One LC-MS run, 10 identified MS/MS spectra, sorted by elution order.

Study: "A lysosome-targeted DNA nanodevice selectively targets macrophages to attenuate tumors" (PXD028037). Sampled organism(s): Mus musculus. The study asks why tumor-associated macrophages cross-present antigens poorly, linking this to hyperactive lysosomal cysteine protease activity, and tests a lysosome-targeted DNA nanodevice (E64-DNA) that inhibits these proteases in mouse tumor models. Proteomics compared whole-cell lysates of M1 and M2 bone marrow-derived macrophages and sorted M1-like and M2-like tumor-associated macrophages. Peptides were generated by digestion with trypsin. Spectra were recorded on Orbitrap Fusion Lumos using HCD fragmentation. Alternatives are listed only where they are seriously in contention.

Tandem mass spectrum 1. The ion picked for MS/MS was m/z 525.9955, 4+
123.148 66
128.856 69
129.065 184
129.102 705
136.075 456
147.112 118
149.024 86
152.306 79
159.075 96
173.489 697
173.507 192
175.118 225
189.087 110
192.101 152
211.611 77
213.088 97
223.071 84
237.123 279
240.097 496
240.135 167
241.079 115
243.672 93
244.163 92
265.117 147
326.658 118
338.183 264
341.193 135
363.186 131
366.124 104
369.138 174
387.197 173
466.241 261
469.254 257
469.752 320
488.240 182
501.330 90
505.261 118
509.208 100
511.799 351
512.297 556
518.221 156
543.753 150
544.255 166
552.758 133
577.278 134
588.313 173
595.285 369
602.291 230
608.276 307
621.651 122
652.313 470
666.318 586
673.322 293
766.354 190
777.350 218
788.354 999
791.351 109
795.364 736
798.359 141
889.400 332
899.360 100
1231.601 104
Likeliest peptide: VKDEPDNAQEYSHGQQQK [probable, 90%]
Monoisotopic mass: 2099.9508 Da
Precursor error: +1.0 ppm
Observed mass: 2099.953 Da
Ions assigned: 147.112 -> y1 | 588.313 -> y5 | 363.186 -> y6^2+ | 488.240 -> y8^2+ | 552.758 -> y9^2+ | 652.313 -> y11^2+ | 798.359 -> b7 | 129.102 -> y1-H2O | 795.364 -> y7-NH3 | 543.753 -> y9-H2O^2+ | 608.276 -> y10-NH3^2+ | 666.318 -> b6-H2O | 136.075 -> Imm-Y | 544.255 -> y9-H2O^2+ iso1

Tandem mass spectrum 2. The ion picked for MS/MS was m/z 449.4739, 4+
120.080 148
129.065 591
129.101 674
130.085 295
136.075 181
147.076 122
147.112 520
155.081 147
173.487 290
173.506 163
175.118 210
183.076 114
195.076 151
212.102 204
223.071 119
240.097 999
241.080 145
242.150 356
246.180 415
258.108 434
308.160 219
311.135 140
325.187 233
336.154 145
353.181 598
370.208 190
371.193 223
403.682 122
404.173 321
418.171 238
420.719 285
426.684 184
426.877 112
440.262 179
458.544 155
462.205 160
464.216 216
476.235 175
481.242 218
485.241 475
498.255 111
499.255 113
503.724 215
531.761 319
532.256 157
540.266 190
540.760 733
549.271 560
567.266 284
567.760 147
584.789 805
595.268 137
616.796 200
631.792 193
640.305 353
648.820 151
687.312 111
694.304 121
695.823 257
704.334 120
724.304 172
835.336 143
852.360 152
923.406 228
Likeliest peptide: EQLQQAQEERDGHVK [confident, 99%]
Monoisotopic mass: 1793.8656 Da
Precursor error: +0.5 ppm
Observed mass: 1793.866 Da
Ions assigned: 147.112 -> y1 | 246.180 -> y2 | 440.262 -> y4 | 420.719 -> y7^2+ | 485.241 -> y8^2+ | 549.271 -> y9^2+ | 584.789 -> y10^2+ | 648.820 -> y11^2+ | 258.108 -> b2 | 371.193 -> b3 | 499.255 -> b4 | 129.101 -> y1-H2O | 130.085 -> y1-NH3 | 476.235 -> y8-H2O^2+ | 540.266 -> y9-H2O^2+ | 540.760 -> y9-NH3^2+ | 640.305 -> y11-NH3^2+ | 704.334 -> y12-NH3^2+ | 240.097 -> b2-H2O | 241.080 -> b2-NH3 | 353.181 -> b3-H2O | 481.242 -> b4-H2O | 242.150 -> internal QL | 370.208 -> internal QLQ

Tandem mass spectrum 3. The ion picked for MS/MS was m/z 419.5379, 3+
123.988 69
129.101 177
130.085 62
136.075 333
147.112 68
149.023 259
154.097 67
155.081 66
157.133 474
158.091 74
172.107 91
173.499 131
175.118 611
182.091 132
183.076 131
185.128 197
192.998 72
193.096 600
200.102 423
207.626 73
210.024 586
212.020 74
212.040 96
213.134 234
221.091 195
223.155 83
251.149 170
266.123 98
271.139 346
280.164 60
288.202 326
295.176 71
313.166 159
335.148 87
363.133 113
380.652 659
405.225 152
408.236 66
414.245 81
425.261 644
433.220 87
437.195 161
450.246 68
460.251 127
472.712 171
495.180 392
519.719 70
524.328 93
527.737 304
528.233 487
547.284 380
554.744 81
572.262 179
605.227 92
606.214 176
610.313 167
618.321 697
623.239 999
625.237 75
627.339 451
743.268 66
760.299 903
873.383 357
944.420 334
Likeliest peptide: LAQALHQC(cam)C(cam)R [confident, 99%]
Monoisotopic mass: 1255.5914 Da
Precursor error: +0.4 ppm
Observed mass: 1255.592 Da
Ions assigned: 175.118 -> y1 | 335.148 -> y2 | 495.180 -> y3 | 623.239 -> y4 | 760.299 -> y5 | 380.652 -> y5^2+ | 873.383 -> y6 | 437.195 -> y6^2+ | 944.420 -> y7 | 472.712 -> y7^2+ | 572.262 -> y9^2+ | 185.128 -> b2 | 158.091 -> y1-NH3 | 605.227 -> y4-H2O | 606.214 -> y4-NH3 | 743.268 -> y5-NH3 | 528.233 -> y8-NH3^2+ | 295.176 -> b3-H2O | 157.133 -> a2 | 172.107 -> internal AQ-CO | 200.102 -> internal AQ | 223.155 -> internal LH-CO | 251.149 -> internal LH | 266.123 -> internal HQ | 271.139 -> internal AQA | 450.246 -> internal QALH

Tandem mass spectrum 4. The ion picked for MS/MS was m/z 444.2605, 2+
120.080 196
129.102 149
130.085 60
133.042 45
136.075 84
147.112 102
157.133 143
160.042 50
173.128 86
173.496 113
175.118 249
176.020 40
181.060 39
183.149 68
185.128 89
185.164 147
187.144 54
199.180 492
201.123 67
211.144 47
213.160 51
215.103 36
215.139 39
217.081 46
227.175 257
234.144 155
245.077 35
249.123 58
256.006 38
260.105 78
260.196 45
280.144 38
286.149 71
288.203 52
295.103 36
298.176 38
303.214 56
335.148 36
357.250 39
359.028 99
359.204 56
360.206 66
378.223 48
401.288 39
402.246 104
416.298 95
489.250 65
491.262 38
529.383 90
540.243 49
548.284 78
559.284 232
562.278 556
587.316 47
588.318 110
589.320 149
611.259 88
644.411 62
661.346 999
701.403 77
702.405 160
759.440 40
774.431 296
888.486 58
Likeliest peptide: ILVC(cam)VQR [confident, 98%]
Monoisotopic mass: 886.5059 Da
Precursor error: +0.7 ppm
Observed mass: 886.506 Da
Ions assigned: 175.118 -> y1 | 402.246 -> y3 | 562.278 -> y4 | 661.346 -> y5 | 774.431 -> y6 | 227.175 -> b2 | 286.149 -> y2-NH3 | 199.180 -> a2 | 185.164 -> internal LV-CO | 213.160 -> internal LV | 260.105 -> internal VC(cam) | 133.042 -> Imm-C(cam)

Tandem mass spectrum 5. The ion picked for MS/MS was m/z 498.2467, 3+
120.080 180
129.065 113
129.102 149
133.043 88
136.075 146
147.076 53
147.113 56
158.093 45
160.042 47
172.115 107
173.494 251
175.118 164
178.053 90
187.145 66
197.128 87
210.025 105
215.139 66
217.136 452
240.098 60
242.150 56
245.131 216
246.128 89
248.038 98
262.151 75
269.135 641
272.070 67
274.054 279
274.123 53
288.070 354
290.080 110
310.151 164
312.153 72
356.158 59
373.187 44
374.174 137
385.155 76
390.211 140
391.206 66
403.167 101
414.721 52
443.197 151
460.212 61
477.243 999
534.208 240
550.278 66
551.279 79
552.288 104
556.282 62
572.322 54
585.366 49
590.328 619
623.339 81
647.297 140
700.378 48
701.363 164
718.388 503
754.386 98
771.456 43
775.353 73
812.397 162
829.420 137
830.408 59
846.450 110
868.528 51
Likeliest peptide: MIEC(cam)IQQLSQSR [confident, 99%]
Monoisotopic mass: 1491.7174 Da
Precursor error: +0.6 ppm
Observed mass: 1491.718 Da
Ions assigned: 175.118 -> y1 | 262.151 -> y2 | 390.211 -> y3 | 477.243 -> y4 | 590.328 -> y5 | 718.388 -> y6 | 846.450 -> y7 | 245.131 -> b2 | 374.174 -> b3 | 534.208 -> b4 | 647.297 -> b5 | 775.353 -> b6 | 158.093 -> y1-NH3 | 373.187 -> y3-NH3 | 460.212 -> y4-NH3 | 572.322 -> y5-H2O | 700.378 -> y6-H2O | 701.363 -> y6-NH3 | 829.420 -> y7-NH3 | 414.721 -> y7-H2O^2+ | 551.279 -> y9-H2O^2+ | 356.158 -> b3-H2O | 217.136 -> a2 | 242.150 -> internal IQ | 246.128 -> internal C(cam)I-CO | 272.070 -> internal EC(cam)-H2O | 274.123 -> internal C(cam)I | 290.080 -> internal EC(cam) | 385.155 -> internal IEC(cam)-H2O | 403.167 -> internal IEC(cam) | 133.043 -> Imm-C(cam)

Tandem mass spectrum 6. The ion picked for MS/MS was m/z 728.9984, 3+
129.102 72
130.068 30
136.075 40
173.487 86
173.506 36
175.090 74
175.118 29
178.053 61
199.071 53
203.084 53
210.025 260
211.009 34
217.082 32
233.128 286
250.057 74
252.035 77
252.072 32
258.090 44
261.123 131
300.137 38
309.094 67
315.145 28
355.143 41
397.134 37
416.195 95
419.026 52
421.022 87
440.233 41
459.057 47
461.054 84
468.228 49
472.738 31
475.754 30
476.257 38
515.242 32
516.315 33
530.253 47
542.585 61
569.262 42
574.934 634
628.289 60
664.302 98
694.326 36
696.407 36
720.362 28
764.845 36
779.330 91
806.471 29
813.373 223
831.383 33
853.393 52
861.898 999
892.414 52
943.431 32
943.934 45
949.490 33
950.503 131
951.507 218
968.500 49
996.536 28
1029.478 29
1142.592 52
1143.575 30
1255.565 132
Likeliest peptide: MAPYPPC(cam)IPEHLDSNSSNR [confident, 99%]
Monoisotopic mass: 2183.9728 Da
Precursor error: +0.3 ppm
Observed mass: 2183.973 Da
Ions assigned: 175.118 -> y1 | 664.302 -> y6 | 779.330 -> y7 | 892.414 -> y8 | 1029.478 -> y9 | 515.242 -> y9^2+ | 1255.565 -> y11 | 628.289 -> y11^2+ | 764.845 -> y13^2+ | 813.373 -> y14^2+ | 943.431 -> y16^2+ | 203.084 -> b2 | 300.137 -> b3 | 861.898 -> b15^2+ | 853.393 -> y15-NH3^2+ | 175.090 -> a2 | 355.143 -> internal PPC(cam) | 468.228 -> internal PPC(cam)I | 694.326 -> internal PPC(cam)IPE | 136.075 -> Imm-Y | 943.934 -> y16^2+ iso1

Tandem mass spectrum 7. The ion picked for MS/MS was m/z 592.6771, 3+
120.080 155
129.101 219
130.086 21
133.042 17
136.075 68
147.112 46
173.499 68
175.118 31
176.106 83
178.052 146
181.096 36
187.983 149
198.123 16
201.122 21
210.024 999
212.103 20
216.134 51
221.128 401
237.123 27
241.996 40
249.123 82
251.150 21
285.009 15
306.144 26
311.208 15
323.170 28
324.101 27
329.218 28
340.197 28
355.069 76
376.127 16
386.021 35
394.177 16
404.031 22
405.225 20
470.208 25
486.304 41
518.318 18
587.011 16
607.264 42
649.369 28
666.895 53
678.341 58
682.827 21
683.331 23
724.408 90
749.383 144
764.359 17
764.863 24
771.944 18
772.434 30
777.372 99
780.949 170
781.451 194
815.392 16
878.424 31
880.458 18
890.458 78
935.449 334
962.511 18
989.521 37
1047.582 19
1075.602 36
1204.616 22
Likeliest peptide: SKLDFLRPFSVPNKK [probable, 90%]
Monoisotopic mass: 1775.0094 Da
Precursor error: +0.0 ppm
Observed mass: 1775.009 Da
Ions assigned: 147.112 -> y1 | 486.304 -> y4 | 666.895 -> y11^2+ | 724.408 -> y12^2+ | 780.949 -> y13^2+ | 216.134 -> b2 | 329.218 -> b3 | 129.101 -> y1-H2O | 130.086 -> y1-NH3 | 771.944 -> y13-H2O^2+ | 772.434 -> y13-NH3^2+ | 198.123 -> b2-H2O | 311.208 -> b3-H2O | 120.080 -> Imm-F | 781.451 -> y13^2+ iso1
Likely co-fragmented peptide: FTYC(cam)SQVLGLHC(cam)YK (3+), giving 249.123 -> b2 | 470.208 -> y3 | 607.264 -> y4 | 777.372 -> y6 | 890.458 -> y7 | 989.521 -> y8 | 1204.616 -> y10

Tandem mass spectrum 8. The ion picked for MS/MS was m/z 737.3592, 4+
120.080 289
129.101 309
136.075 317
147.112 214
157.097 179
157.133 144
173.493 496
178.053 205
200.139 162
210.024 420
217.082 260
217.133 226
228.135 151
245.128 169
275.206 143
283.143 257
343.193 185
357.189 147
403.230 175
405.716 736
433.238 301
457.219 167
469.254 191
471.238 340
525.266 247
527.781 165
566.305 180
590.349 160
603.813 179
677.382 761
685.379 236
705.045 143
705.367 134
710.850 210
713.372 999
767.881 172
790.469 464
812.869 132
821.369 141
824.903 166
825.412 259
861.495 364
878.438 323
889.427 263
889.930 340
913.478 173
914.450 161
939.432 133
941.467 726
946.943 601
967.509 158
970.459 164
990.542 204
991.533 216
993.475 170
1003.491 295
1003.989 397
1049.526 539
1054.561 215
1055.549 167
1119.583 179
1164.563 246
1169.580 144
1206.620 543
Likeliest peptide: SPQRPFPMIDENNDVSEEALSSDIKK [confident, 99%]
Monoisotopic mass: 2945.4077 Da
Precursor error: +0.0 ppm
Observed mass: 2945.408 Da
Ions assigned: 147.112 -> y1 | 275.206 -> y2 | 590.349 -> y5 | 677.382 -> y6 | 790.469 -> y7 | 861.495 -> y8 | 990.542 -> y9 | 1119.583 -> y10 | 1206.620 -> y11 | 603.813 -> y11^2+ | 710.850 -> y13^2+ | 767.881 -> y14^2+ | 824.903 -> y15^2+ | 889.427 -> y16^2+ | 946.943 -> y17^2+ | 1003.491 -> y18^2+ | 469.254 -> b4 | 566.305 -> b5 | 713.372 -> b6 | 357.189 -> b6^2+ | 405.716 -> b7^2+ | 941.467 -> b8 | 471.238 -> b8^2+ | 1054.561 -> b9 | 527.781 -> b9^2+ | 1169.580 -> b10 | 821.369 -> b14^2+ | 129.101 -> y1-H2O | 812.869 -> b14-NH3^2+ | 157.097 -> a2 | 685.379 -> a6 | 217.082 -> internal SE | 217.133 -> internal PF-CO | 245.128 -> internal PF | 120.080 -> Imm-F | 889.930 -> y16^2+ iso1 | 1003.989 -> y18^2+ iso1

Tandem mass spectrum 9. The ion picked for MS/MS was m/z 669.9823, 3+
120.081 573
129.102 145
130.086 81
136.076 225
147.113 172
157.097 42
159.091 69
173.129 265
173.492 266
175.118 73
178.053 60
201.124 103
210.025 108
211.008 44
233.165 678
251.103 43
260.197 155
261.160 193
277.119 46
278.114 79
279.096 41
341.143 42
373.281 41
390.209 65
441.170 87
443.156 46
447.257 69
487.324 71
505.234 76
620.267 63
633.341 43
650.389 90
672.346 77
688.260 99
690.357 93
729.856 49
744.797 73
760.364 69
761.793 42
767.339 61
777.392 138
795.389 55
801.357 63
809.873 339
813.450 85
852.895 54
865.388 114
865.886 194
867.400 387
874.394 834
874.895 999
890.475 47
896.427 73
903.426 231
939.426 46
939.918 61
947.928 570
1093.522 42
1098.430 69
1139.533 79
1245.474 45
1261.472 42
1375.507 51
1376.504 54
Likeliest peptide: LFEC(cam)DRDQMYYNLLK [confident, 99%]
Monoisotopic mass: 2006.9230 Da
Precursor error: +1.0 ppm
Observed mass: 2006.925 Da
Ions assigned: 147.113 -> y1 | 260.197 -> y2 | 373.281 -> y3 | 487.324 -> y4 | 650.389 -> y5 | 813.450 -> y6 | 672.346 -> y10^2+ | 729.856 -> y11^2+ | 809.873 -> y12^2+ | 874.394 -> y13^2+ | 947.928 -> y14^2+ | 261.160 -> b2 | 129.102 -> y1-H2O | 130.086 -> y1-NH3 | 801.357 -> y12-NH3^2+ | 865.388 -> y13-H2O^2+ | 233.165 -> a2 | 277.119 -> internal FE | 278.114 -> internal YN | 120.081 -> Imm-F | 136.076 -> Imm-Y | 865.886 -> y13-H2O^2+ iso1 | 874.895 -> y13^2+ iso1

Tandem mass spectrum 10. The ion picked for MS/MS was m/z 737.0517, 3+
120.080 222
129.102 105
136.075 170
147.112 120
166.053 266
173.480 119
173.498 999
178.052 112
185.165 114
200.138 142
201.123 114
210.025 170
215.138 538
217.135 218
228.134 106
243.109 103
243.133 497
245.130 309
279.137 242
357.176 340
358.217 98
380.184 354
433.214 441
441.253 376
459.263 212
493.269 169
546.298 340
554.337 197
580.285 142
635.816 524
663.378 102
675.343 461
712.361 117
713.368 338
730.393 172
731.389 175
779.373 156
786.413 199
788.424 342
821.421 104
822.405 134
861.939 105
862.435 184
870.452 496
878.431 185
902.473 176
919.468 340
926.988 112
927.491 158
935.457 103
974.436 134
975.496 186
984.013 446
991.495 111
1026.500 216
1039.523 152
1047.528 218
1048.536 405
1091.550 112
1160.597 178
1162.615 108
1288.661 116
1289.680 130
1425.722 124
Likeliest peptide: IENISNLHQLQMLELGSNR [confident, 99%]
Monoisotopic mass: 2208.1321 Da
Precursor error: +0.5 ppm
Observed mass: 2208.133 Da
Ions assigned: 433.214 -> y4 | 546.298 -> y5 | 675.343 -> y6 | 788.424 -> y7 | 919.468 -> y8 | 1047.528 -> y9 | 1160.597 -> y10 | 1288.661 -> y11 | 1425.722 -> y12 | 713.368 -> y12^2+ | 870.452 -> y15^2+ | 926.988 -> y16^2+ | 984.013 -> y17^2+ | 1048.536 -> y18^2+ | 243.133 -> b2 | 357.176 -> b3 | 1162.615 -> b10 | 861.939 -> y15-NH3^2+ | 975.496 -> y17-NH3^2+ | 1039.523 -> y18-H2O^2+ | 215.138 -> a2 | 731.389 -> p-NH3^3+ | 200.138 -> internal NI-CO | 201.123 -> internal IS | 217.135 -> internal ML-CO | 228.134 -> internal NI | 245.130 -> internal ML | 862.435 -> y15-NH3^2+ iso1 | 927.491 -> y16^2+ iso1